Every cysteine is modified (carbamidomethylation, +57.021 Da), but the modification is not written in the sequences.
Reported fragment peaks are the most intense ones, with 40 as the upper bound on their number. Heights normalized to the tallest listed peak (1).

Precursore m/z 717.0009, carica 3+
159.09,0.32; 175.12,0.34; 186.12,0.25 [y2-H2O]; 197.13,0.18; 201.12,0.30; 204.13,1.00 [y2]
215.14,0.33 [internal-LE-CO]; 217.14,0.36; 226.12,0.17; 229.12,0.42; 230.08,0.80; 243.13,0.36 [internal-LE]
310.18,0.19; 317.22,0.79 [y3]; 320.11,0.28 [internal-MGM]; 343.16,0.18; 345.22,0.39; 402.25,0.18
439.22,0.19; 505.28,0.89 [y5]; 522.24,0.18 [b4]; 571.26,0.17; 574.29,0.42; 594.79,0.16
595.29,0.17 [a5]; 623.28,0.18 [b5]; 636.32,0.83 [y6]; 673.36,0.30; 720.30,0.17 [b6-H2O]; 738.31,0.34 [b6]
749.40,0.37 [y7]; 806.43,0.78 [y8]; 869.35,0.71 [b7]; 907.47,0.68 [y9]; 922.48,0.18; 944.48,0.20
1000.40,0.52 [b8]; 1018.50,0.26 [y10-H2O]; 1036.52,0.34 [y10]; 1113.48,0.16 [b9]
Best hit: MDKFTDMMLETGLMGMIGK
Assignment confidence: near certain, 99%
Calculated monoisotopic mass: 2147.9797 Da; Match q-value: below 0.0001; Protein: Fumarate hydratase class I (VSAL_I1347, B6EKE8); Stretches of unproven order: M1-F4, G15-M16, G18-K19

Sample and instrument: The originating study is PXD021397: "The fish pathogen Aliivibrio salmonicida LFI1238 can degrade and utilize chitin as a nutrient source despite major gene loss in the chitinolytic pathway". The sample analysed here came from Aliivibrio salmonicida LFI1238. Digestion protease: trypsin. Instrument = Q Exactive; fragmentation = HCD.